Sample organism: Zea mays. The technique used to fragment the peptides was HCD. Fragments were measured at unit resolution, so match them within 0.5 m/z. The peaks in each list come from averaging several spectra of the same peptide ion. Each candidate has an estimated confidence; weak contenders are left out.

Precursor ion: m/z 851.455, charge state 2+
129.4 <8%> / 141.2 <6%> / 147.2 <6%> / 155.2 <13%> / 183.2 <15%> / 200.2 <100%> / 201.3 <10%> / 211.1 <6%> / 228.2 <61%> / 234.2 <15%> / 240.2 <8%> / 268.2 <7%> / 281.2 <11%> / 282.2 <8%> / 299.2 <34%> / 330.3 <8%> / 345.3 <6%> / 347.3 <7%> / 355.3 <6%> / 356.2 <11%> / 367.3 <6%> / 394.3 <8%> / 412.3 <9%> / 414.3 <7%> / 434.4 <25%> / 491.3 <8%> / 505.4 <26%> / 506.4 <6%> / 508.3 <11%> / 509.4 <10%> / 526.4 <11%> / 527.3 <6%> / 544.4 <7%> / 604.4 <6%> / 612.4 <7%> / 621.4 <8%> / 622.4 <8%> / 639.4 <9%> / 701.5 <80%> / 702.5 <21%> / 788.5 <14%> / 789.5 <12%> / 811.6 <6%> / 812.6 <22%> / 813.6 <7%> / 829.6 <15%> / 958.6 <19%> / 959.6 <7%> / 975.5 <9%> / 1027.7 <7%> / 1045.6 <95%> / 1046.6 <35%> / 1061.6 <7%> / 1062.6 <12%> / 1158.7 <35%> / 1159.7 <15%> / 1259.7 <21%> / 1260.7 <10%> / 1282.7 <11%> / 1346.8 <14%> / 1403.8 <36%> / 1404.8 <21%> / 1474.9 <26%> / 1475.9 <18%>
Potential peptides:
  NIAGSTISEQPVASLSK (almost certain)
Molecular formula: C72H124N20O27
Explained intensity: 79%
Bond coverage: 15 of 16
Residues whose order the peaks leave open: N1-I2
Peak assignments: 147.2 is y1, 234.2 is y2, 347.3 is y3, 434.4 is y4, 505.4 is y5, 604.4 is y6, 701.5 is y7, 829.6 is y8, 958.6 is y9, 1045.6 is y10, 1158.7 is y11, 1259.7 is y12, 1346.8 is y13, 1403.8 is y14, 1474.9 is y15, 228.2 is b2, 299.2 is b3, 356.2 is b4, 544.4 is b6, 330.3 is y3-NH3, 811.6 is y8-H2O, 812.6 is y8-NH3, 1027.7 is y10-H2O, 621.4 is y12-H2O 2+, 211.1 is b2-NH3, 281.2 is b3-H2O, 526.4 is b6-H2O, 639.4 is b7-H2O, 200.2 is a2, 506.4 is y5 M+1, 702.5 is y7 M+1, 813.6 is y8-NH3 M+1, 959.6 is y9 M+1, 1046.6 is y10 M+1, 1159.7 is y11 M+1, 1260.7 is y12 M+1, 1404.8 is y14 M+1, 1475.9 is y15 M+1